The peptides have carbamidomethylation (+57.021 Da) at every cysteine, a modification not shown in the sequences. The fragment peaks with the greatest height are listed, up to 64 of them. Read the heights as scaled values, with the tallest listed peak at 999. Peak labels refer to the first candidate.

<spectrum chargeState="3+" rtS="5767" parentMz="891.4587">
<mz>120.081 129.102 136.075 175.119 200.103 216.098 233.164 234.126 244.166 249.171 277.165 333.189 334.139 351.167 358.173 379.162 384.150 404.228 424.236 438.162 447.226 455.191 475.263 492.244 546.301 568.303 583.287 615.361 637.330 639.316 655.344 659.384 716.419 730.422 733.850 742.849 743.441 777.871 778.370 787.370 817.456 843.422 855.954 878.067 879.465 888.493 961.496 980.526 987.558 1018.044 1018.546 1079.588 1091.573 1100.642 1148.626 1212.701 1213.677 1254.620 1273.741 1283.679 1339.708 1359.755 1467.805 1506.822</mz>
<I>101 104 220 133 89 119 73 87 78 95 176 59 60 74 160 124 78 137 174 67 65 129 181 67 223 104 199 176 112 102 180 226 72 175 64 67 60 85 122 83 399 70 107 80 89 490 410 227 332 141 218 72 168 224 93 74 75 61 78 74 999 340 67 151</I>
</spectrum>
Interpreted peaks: 888.493 is y10; 817.456 is y9; 987.558 is y11; 659.384 is y7; 1100.642 is y12; 546.301 is y6; 475.263 is y5; 655.344 is b7; 730.422 is y8; 358.173 is b4; 404.228 is y4; 175.119 is y1; 637.330 is b7-H2O; 568.303 is b6; 200.103 is b2; 333.189 is y3
Candidate peptides:
* AQGTPLSPSSQQAM(ox)TALVASALAAAASR (confident, 99%)
PTMs: oxidation on M14 | Theoretical neutral mass: 2671.3599 Da | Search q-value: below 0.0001 | Species: Toxoplasma gondii | Order not shown by the fragments: A1-Q2, G3-T4, P5-L6, P8-A16, A26-S27

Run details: The biological material was derived from Toxoplasma gondii ME49. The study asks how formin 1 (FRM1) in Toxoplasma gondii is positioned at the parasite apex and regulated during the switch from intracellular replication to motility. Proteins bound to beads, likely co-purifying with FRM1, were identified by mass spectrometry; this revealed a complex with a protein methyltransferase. Sample conditions: strain: ME49; extract: in-gel tryptic digest. Digest: trypsin. The measurements were made on Orbitrap Eclipse.